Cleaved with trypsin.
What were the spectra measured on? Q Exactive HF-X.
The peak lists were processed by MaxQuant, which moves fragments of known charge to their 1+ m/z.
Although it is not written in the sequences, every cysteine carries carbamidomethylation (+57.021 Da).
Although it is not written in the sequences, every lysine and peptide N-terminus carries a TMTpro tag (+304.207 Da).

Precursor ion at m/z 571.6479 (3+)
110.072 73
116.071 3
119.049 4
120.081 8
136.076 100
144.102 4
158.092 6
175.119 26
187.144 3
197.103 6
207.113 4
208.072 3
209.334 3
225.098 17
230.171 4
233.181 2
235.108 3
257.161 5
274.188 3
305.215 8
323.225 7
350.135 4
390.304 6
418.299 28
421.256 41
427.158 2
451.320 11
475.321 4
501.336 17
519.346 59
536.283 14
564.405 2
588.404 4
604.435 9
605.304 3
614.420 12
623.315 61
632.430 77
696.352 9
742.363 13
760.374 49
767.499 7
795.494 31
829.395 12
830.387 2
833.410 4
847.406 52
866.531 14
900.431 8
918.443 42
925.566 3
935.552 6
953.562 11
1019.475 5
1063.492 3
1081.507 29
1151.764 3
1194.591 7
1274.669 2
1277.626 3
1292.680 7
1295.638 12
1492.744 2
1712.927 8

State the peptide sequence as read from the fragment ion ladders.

The precursor sits at m/z 571.6479 with charge 3+, so the neutral mass is 1711.922 Da.

The y series goes from the C-terminus, and its starting value is water plus a proton (19.018):
y1 175.119: +156.101 = R
y2 274.188: +99.069 = V
y3 421.256: +147.068 = F
y4 536.283: +115.027 = D
y5 623.315: +87.032 = S
y6 760.374: +137.059 = H
y7 847.406: +87.032 = S
y8 918.443: +71.037 = A
y9 1081.507: +163.064 = Y
y10 1194.591: +113.084 = L/I
y11 1295.638: +101.047 = T
Beyond the last y ion, up to the whole peptide (MH+): 417.29 = L/I with the terminal +304.21

b ladder as read from the N-terminus, with a proton (1.007) as the base:
b1 418.299: +417.292 = L/I with the terminal +304.21
b2 519.346: +101.047 = T
b3 632.430: +113.084 = L/I
b4 795.494: +163.064 = Y
b5 866.531: +71.037 = A
b6 953.562: +87.031 = S
b(n) 1292.680: +339.118 = a gap (residues unknown)
Step from the last b ion to MH+ less water: 402.24 = a gap (residues unknown)

Matched peptide: LTLYASHSDFVR. Calculated mass: 1711.922 Da. The steps do not tell L from I, so the letters chosen there are not shown by the ladders.

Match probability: 99%
Annotation:
  110.07 immonium H
  120.08 immonium F
  136.08 immonium Y
  158.09 y1-17
  175.12 y1
  197.10 int. SH-28
  207.11 int. YA-28
  225.10 int. SH
  235.11 int. YA
  257.16 y2-17
  274.19 y2
  305.22 cleaved tag
  350.14 int. SDF
  390.30 a1
  418.30 b1
  421.26 y3
  427.16 int. SHSD
  501.34 b2-18
  519.35 b2
  536.28 y4
  604.44 a3
  605.30 y5-18
  614.42 b3-18
  623.32 y5
  632.43 b3
  742.36 y6-18
  760.37 y6
  767.50 a4
  795.49 b4
  829.40 y7-18
  830.39 y7-17
  847.41 y7
  866.53 b5
  900.43 y8-18
  918.44 y8
  925.57 a6
  935.55 b6-18
  953.56 b6
  1063.49 y9-18
  1081.51 y9
  1194.59 y10
  1274.67 b9-18
  1277.63 y11-18
  1292.68 b9
  1295.64 y11
  1712.93 precursor